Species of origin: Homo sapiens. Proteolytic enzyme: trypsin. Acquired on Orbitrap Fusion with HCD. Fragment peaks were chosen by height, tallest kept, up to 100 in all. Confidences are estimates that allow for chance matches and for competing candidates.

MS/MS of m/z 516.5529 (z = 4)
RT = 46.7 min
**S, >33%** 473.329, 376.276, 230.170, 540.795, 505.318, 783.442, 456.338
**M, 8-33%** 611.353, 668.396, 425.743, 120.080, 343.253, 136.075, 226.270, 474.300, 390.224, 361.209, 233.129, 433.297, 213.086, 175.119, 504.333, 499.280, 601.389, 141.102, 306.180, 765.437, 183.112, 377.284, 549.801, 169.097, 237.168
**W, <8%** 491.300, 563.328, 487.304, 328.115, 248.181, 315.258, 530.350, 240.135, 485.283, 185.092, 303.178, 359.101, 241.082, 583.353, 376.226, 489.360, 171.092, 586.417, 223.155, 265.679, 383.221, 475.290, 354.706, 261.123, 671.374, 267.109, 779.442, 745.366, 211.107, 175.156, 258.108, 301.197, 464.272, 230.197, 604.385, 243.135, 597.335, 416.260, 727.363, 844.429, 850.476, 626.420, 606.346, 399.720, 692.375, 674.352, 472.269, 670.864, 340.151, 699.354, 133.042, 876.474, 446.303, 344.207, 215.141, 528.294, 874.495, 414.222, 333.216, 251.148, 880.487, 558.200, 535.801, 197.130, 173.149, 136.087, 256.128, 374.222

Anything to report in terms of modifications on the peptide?
Yep: a TMT 6/10/11-plex tag on the N-terminus and a TMT 6/10/11-plex tag on K14.

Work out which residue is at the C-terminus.
K, that is, lysine.

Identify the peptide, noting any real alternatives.
1. (+229.16)-MIHPAAFTLEHIPK(+229.16) (confidence 99%)

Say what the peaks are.
376.28: y1+
473.33: y2+
237.17: y2++
586.42: y3+
361.21: b1+
474.30: b2+
611.35: b3+
306.18: b3++
354.71: b4++
779.44: b5+
390.22: b5++
850.48: b6+
425.74: b6++
499.28: b7++
549.80: b8++
606.35: b9++
670.86: b10++
540.80: b8-H2O++
597.34: b9-H2O++
333.22: a1+
446.30: a2+
583.35: a3+
141.10: int(PA-CO)
169.10: int(PA)
223.16: int(IH-CO)
240.14: int(PAA)
243.14: int(LE)
251.15: int(IH)
267.11: int(EH)
120.08: F immonium
230.17: whole tag

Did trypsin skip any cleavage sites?
Zero.